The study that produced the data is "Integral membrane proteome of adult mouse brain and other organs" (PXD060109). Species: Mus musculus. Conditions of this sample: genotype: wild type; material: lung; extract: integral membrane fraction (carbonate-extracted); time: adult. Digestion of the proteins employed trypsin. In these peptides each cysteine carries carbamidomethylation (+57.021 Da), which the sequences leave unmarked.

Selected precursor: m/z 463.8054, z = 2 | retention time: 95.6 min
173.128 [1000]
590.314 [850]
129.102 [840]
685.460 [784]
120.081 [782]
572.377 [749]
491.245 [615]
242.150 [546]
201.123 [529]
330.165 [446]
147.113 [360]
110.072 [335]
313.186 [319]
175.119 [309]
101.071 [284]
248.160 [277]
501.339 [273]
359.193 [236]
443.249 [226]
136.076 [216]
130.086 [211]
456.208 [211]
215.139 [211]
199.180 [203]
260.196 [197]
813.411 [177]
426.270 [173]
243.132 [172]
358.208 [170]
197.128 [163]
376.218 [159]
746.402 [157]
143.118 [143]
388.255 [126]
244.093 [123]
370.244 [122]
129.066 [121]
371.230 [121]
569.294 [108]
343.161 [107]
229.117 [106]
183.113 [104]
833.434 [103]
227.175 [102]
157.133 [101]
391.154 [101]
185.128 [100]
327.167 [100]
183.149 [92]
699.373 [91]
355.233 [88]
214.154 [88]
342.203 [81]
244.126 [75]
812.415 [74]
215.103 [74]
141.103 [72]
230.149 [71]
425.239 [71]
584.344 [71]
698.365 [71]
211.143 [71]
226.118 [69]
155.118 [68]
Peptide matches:
- AGILAIQLK: 0.99
Calculated monoisotopic mass: 925.5961 Da; Mass error: +0.2 ppm; Bonds covered: 7 of 8; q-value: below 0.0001; Protein match: Trafficking protein particle complex subunit 11 (Trappc11, B2RXC1)
What each peak is:
* 129.102 = y1-H2O
* 685.460 = y6
* 572.377 = y5
* 242.150 = b3
* 147.113 = y1
* 313.186 = int(AIQ)
* 101.071 = a2
* 501.339 = y4
* 130.086 = y1-NH3
* 260.196 = y2
* 426.270 = b5
* 388.255 = y3
* 370.244 = y3-H2O
* 129.066 = b2
* 371.230 = y3-NH3
* 355.233 = b4
* 214.154 = a3
Probable co-eluting peptide: TVELLSGVVDQTK, 3+, precursor 463.59. Ions: b2 201.123, y2 248.160, b3 330.165, y3 376.218, b4 443.249, y4 491.245, y5 590.314, y7 746.402, y8 833.434